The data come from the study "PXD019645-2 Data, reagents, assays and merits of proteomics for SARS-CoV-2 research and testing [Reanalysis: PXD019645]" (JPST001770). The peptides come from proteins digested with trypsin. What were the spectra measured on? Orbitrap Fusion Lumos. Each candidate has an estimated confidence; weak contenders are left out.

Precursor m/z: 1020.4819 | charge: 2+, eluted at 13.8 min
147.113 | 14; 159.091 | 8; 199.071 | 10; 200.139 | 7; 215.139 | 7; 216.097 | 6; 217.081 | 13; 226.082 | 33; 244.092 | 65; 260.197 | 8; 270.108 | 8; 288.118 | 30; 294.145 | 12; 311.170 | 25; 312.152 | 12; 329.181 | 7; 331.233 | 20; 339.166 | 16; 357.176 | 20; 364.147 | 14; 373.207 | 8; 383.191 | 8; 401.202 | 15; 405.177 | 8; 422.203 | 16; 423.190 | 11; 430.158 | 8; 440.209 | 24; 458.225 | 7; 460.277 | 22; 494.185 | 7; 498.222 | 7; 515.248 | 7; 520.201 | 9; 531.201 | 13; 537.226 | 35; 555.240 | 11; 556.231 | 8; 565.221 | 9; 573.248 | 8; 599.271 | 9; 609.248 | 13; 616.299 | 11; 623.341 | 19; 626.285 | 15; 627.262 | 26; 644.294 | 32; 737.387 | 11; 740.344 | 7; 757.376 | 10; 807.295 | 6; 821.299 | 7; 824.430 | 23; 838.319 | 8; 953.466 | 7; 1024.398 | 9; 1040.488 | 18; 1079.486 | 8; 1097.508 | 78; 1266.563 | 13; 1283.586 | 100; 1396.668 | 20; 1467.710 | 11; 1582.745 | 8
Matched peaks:
- 147.11: y1
- 260.20: y2
- 331.23: y3
- 460.28: y4
- 623.34: y5
- 737.39: y6
- 953.47: y8
- 1040.49: y9
- 1097.51: y10
- 1283.59: y11
- 1396.67: y12
- 1467.71: y13
- 1582.75: y14
- 244.09: b2
- 357.18: b3
- 458.23: b4
- 573.25: b5
- 644.29: b6
- 757.38: b7
- 1079.49: y10-H2O
- 1266.56: y11-NH3
- 226.08: b2-H2O
- 339.17: b3-H2O
- 440.21: b4-H2O
- 555.24: b5-H2O
- 556.23: b5-NH3
- 626.29: b6-H2O
- 627.26: b6-NH3
- 740.34: b7-NH3
- 216.10: a2
- 329.18: a3
- 199.07: internal TD-H2O
- 215.14: internal IT
- 217.08: internal TD
- 270.11: internal TDA-H2O
- 288.12: internal TDA
- 364.15: internal YEA
- 401.20: internal ITDA
- 494.19: internal ESNY
- 159.09: imm(W)
Ranking:
1. ENITDAIWGSESNYEAIK	very high, 99%
PTMs: none
Measured neutral mass: 2038.949 Da